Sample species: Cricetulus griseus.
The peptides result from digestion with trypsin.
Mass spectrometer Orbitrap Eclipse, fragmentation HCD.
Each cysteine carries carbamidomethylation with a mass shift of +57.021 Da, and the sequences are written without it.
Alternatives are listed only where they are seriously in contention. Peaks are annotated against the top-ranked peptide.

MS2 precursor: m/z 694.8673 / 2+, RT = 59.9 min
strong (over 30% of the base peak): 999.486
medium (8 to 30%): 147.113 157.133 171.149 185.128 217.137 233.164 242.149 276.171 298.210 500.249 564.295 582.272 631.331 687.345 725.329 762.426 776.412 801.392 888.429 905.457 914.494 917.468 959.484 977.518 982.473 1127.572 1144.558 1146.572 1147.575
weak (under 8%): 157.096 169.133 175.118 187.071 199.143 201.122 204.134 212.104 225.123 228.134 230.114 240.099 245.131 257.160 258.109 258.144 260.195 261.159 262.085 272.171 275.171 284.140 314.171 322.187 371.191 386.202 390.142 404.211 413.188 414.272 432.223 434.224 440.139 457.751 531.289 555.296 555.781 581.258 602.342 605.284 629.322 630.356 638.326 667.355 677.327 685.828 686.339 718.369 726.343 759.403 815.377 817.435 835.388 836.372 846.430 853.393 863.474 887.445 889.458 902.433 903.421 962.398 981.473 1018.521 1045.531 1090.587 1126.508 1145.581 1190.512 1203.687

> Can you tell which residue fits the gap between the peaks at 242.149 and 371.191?
Gap 129.042: glutamate (E), residue mass 129.043.

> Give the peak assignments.
y1 +K = 147.11; y7 = 776.41; y8 +E = 905.46; y10 +EL = 1147.58; y11++ +Q = 638.33; b2 +IQ = 242.15; b3 +E = 371.19; b7 = 801.39; b8 +L = 914.49; y2-NH3 = 201.12; y7-NH3 = 759.40; y8-H2O = 887.45; y8-NH3 = 888.43; y11-H2O++ = 629.32; b2-NH3 = 225.12

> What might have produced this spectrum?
{"IQELETSLQEAK": "good, 95%"}
Likely co-fragmented peptide: LFKPTNPWEQK [z=2] - b2 = 261.16; y2 = 275.17; y3 = 404.21; y5 = 687.35; y7 = 902.43; y8 = 999.49